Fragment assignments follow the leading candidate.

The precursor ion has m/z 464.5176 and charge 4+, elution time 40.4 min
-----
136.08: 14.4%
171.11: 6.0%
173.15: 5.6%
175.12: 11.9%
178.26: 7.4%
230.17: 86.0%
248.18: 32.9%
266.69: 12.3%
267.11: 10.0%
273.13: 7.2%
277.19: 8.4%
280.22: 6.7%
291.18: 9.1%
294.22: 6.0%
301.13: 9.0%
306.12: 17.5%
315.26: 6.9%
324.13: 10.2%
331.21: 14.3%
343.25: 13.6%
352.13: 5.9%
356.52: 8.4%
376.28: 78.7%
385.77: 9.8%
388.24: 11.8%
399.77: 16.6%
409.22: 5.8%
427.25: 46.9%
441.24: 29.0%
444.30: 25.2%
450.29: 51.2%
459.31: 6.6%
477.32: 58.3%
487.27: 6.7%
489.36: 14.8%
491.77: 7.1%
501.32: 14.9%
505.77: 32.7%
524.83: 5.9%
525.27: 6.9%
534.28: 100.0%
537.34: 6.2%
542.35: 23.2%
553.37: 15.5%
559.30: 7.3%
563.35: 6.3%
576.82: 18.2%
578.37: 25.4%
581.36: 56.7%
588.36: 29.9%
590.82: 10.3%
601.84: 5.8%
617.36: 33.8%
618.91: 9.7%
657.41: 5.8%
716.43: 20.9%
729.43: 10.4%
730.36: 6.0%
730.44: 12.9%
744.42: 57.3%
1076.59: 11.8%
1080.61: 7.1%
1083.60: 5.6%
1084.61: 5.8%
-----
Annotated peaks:
- y1, 376.28
- y2, 477.32
- y3, 578.37
- b1, 343.25
- b2, 444.30
- b3, 581.36
- b3^2, 291.18
- b4, 744.42
- b5^2, 441.24
- b6^2, 505.77
- b7^2, 534.28
- b7^3, 356.52
- b8^2, 590.82
- y2-18, 459.31
- y4-18, 657.41
- b3-18, 563.35
- b7-18^2, 525.27
- a1, 315.26
- a3, 553.37
- a4, 716.43
- int(GL), 171.11
- int(HE), 267.11
- int(HY-28), 273.13
- int(HY), 301.13
- int(HEG-18), 306.12
- int(HEG), 324.13
- Imm-Y, 136.08
- whole tag, 230.17
Possible peptides:
1. [+229.1629]-LTHYHEGLPTTK[+229.1629] - 0.99
Elemental formula: C79[13C]8H137N19[15N]2O23
Monoisotopic mass: 1854.0405 Da
Precursor mass error: +0.4 ppm
Intensity explained: 60%
Bond coverage: 11 of 11
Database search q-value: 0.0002
Observed mass: 1854.041 Da
Residues the ladder does not order: none

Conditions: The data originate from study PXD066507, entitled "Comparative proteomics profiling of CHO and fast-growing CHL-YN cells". Biological source: Cricetulus griseus. The sample: tmt channels: CHO-K1-IgG cells, CHL-YN-IgG cells, lung tissue (triplicates); fraction: 12. Digested with trypsin. The instrument in this experiment was Orbitrap Fusion Lumos; ions were fragmented by HCD.